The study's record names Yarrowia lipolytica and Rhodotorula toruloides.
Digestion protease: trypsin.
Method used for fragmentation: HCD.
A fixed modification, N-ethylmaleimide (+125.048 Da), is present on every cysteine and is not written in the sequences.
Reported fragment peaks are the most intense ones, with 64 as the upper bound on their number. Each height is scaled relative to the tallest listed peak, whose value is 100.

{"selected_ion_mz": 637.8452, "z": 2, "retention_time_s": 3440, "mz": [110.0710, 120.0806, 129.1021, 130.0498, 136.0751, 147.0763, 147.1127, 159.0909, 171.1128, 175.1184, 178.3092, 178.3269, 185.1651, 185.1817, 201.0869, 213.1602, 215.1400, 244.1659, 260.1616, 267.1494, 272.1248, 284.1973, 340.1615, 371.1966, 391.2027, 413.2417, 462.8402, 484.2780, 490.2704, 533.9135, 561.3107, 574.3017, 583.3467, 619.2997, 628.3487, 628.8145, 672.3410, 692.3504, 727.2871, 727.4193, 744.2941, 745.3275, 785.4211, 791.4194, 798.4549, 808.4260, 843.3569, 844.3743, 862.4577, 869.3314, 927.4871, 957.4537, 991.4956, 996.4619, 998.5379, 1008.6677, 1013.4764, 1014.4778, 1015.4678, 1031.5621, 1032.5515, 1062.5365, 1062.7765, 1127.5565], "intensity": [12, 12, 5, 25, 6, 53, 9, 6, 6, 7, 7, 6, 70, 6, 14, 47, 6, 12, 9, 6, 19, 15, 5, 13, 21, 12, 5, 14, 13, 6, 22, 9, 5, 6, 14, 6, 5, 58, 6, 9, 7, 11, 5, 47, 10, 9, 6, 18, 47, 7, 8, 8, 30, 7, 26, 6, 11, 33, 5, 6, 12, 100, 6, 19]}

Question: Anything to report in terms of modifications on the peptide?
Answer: Yes, this peptide carries oxidation on M10.

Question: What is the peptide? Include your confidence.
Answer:
1) LVAEAVMAVM[+15.9949]PK (0.99)

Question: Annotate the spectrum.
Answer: 129.1021 is y1-H2O, 147.1127 is y1, 171.1128 is internal-VA, 185.1651 is a2, 201.0869 is internal-AE, 213.1602 is b2, 244.1659 is y2, 272.1248 is internal-AEA, 284.1973 is b3, 371.1966 is internal-VAEA, 391.2027 is y3, 413.2417 is b4, 484.2780 is b5, 490.2704 is y4, 561.3107 is y5, 583.3467 is b6, 628.3487 is y6-CH4SO, 692.3504 is y6, 727.4193 is y7-CH4SO, 785.4211 is b8, 791.4194 is y7, 798.4549 is y8-CH4SO, 862.4577 is y8, 991.4956 is y9, 998.5379 is y10-CH4SO, 1062.5365 is y10

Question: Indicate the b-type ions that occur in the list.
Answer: b2, b3, b4, b5, b6 and b8.